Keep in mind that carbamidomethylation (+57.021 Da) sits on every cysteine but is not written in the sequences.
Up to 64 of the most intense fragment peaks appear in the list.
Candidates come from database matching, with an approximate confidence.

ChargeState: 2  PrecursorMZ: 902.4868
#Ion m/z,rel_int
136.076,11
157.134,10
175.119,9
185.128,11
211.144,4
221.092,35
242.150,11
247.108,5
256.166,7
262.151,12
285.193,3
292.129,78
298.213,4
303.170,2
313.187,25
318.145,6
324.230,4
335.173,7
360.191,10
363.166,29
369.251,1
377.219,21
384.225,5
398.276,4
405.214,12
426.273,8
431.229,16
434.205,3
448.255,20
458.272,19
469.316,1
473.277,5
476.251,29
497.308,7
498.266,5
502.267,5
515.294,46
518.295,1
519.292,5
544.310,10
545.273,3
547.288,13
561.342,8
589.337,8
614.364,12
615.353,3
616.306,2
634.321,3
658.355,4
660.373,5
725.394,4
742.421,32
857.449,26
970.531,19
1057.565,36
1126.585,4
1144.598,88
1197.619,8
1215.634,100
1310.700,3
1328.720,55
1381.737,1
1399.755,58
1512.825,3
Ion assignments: y1 +R at 175.119, y2 +S at 262.151, y4 +PV at 458.272, y5 +G at 515.294, y6 +V at 614.364, y7 +Q at 742.421, y8 +D at 857.449, y9 +L at 970.531, y10 +S at 1057.565, y11 +S at 1144.598, y12 +A at 1215.634, y13 +L at 1328.720, y14 +A at 1399.755, b2 +YG at 221.092, b3 +A at 292.129, b4 +I at 405.214, b5 +A at 476.251, b6 +L at 589.337, b7 +A at 660.373, y5-NH3 at 498.266, y7-NH3 at 725.394, y11-H2O at 1126.585, y12-H2O at 1197.619, y13-H2O at 1310.700, y14-H2O at 1381.737, a4 at 377.219, a5 at 448.255, a6 at 561.342, int. AI-CO at 157.134, int. AI at 185.128, int. GAI at 242.150, int. AIA at 256.166, int. IAL at 298.213, int. GAIA at 313.187, int. AIAL at 369.251, immonium Y at 136.076
Plausible peptides: {"YGAIALASSLDQVGPVSR": "99%"}
Mods: none | Molecular formula: C79H130N22O26 | Calculated monoisotopic mass: 1802.9527 Da | Mass error: +3.5 ppm | Matched intensity: 83% | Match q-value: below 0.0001 | Protein match: Glutamyl-tRNA(Gln) amidotransferase subunit A (gatA, A0AAD3X4W2) | Protein positions: 201-218

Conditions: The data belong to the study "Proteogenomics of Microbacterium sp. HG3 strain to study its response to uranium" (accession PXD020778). The analysed material came from Microbacterium sp. Conditions of this sample: strain: HG3. The digesting enzyme was trypsin. Run on Q Exactive HF.